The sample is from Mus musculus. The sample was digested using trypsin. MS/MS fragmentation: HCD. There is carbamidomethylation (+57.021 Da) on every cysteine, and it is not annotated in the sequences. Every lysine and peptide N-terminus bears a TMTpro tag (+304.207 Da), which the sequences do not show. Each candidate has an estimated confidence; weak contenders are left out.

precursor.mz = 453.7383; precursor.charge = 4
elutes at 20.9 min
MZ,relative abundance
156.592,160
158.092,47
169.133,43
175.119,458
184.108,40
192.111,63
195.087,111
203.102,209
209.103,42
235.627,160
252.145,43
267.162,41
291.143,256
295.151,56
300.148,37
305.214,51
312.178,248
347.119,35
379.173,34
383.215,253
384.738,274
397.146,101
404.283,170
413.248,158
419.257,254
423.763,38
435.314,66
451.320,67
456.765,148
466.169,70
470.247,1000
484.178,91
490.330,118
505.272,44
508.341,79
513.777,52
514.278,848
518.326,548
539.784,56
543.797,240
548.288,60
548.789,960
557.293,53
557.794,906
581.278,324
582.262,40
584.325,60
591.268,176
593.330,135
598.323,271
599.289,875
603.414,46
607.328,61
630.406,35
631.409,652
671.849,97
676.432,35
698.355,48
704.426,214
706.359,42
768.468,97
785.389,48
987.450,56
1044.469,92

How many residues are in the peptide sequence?
Length: 14 residues.

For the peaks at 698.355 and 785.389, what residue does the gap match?
The two peaks differ by 87.034; this matches serine (S), residue mass 87.032.

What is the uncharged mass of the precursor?
Evaluating 4 × (m/z − 1.00728) gives 1810.924 Da.

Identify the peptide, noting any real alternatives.
NVIHGSDSVESAHR
Certainty: secure, 99%

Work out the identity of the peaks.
[(156.592, "y2²⁺"), (158.092, "y1-NH3"), (175.119, "y1"), (192.111, "y3²⁺"), (195.087, "internal HG"), (209.103, "internal AH"), (235.627, "y4²⁺"), (291.143, "y5-H2O²⁺"), (295.151, "y2-NH3"), (300.148, "y5²⁺"), (305.214, "tag ion"), (312.178, "y2"), (347.119, "internal GSDS"), (383.215, "y3"), (384.738, "b4²⁺"), (397.146, "internal HGSD"), (413.248, "b5²⁺"), (419.257, "b1"), (456.765, "b6²⁺"), (470.247, "y4"), (490.330, "a2"), (505.272, "b7-H2O²⁺"), (514.278, "b7²⁺"), (518.326, "b2"), (548.789, "b8-H2O²⁺"), (557.794, "b8²⁺"), (581.278, "y5-H2O"), (582.262, "y5-NH3"), (591.268, "y11²⁺"), (598.323, "b9-H2O²⁺"), (599.289, "y5"), (603.414, "a3"), (607.328, "b9²⁺"), (631.409, "b3"), (671.849, "b10²⁺"), (698.355, "y6"), (706.359, "b11-H2O²⁺"), (768.468, "b4"), (785.389, "y7"), (987.450, "y9"), (1044.469, "y10")]

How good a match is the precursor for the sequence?
Against the calculated m/z of 453.7384, the error is -0.3 ppm.

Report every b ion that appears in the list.
b1, b2, b3, b4, b5, b6, b7, b8, b9 and b10.

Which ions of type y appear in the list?
y1, y2, y3, y4, y5, y6, y7, y9, y10 and y11.

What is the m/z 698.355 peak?
mz=698.355; ion=y6; description=the last 6 residues (VESAHR), charge 1+